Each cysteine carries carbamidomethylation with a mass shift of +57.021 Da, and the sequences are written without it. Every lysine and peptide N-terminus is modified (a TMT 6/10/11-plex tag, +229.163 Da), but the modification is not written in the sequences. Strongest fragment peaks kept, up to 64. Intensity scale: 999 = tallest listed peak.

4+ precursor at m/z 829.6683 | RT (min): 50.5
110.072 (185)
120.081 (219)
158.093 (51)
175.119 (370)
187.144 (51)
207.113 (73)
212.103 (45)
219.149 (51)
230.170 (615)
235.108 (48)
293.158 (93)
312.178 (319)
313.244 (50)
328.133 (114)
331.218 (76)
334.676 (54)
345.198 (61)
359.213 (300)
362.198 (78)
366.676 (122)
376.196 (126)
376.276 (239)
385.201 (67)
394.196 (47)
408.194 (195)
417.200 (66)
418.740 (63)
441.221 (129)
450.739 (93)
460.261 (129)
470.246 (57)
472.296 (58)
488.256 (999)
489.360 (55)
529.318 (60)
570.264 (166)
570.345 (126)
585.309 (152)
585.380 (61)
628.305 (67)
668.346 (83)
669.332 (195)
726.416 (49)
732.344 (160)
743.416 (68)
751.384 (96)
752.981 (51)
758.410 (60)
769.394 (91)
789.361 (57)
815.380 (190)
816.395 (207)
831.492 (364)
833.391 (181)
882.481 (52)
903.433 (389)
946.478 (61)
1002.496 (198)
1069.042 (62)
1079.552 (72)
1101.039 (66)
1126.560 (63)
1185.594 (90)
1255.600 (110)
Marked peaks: y1 175.119, y2 312.178, y3 441.221, y4 570.264, y5 669.332, y6 816.395, y7 903.433, y8 1002.496, y16²⁺ 1079.552, y18²⁺ 1185.594, b1 359.213, b2 488.256, b3 585.309, b4 732.344, b5 833.391, b6 946.478, b9²⁺ 758.410, b15²⁺ 1101.039, y1-NH3 158.093, b2-H2O 470.246, b4-CH4SO 668.346, b5-CH4SO 769.394, b5-H2O 815.380, b6-CH4SO 882.481, a1 331.218, a2 460.261, int. SF-CO 207.113, int. PN 212.103, int. SF 235.108, int. PDK 570.345, imm(H) 110.072, imm(F) 120.081, whole tag 230.170
Candidate: EEPM[Oxidation]TIPDKPNSEEEIVSFVEEHR
Confidence: 99%
PTMs: oxidation on M4
Formula: C138[13C]8H229N33[15N]2O50S
Error: +1.8 ppm
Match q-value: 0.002
Measured neutral mass: 3314.644 Da
Specificity: one end was not made by the enzyme

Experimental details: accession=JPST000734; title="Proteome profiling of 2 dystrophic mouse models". The sample derives from Mus musculus. The sample: strain: C57BL/6 background; material: tibialis anterior muscle; health: mixed: healthy and Duchenne muscular dystrophy models; time: 16 weeks of age; multiplexed genotypes: wild type, mdx, mdx52 (3 mice each); fraction: IEF fraction 29. Enzymatic digestion was performed using trypsin. The peptide ions were fragmented by HCD; the mass spectrometer was Q Exactive.